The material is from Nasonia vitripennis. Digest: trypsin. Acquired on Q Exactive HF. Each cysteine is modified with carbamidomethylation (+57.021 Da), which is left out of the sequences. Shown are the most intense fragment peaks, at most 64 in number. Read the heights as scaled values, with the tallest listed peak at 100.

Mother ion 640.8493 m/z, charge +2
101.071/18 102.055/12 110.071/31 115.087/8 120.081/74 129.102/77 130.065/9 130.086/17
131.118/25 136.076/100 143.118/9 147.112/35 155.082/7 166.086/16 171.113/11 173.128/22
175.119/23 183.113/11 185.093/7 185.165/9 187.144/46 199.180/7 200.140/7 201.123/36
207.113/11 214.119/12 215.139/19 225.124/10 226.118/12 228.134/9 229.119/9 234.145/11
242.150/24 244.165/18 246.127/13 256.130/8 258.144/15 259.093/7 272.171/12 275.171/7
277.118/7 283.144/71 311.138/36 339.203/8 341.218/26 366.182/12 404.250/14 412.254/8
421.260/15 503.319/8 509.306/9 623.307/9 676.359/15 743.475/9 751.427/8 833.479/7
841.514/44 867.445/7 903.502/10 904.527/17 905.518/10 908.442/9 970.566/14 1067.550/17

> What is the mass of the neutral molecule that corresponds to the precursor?
1279.684 Da = 2 × (m/z − 1.00728).

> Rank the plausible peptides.
- YFEPQLVAVSK, very high

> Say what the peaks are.
147.112 (y1), 234.145 (y2), 404.250 (y4), 503.319 (y5), 841.514 (y8), 421.260 (y8^2), 970.566 (y9), 311.138 (b2), 129.102 (y1-H2O), 130.086 (y1-NH3), 412.254 (y8-H2O^2), 283.144 (a2), 258.144 (internal AVS), 339.203 (internal PQL), 341.218 (internal QLV), 509.306 (internal PQLVA), 101.071 (immonium Q), 102.055 (immonium E), 120.081 (immonium F), 136.076 (immonium Y)

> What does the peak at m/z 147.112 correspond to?
The signal at m/z 147.112 is annotated y1: the last residue (K), charge 1+.

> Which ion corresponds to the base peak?
Peak m/z 136.076 -> immonium Y: the immonium ion of tyrosine.

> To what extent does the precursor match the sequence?
m/z (calc) = 640.8479; error = +2.2 ppm.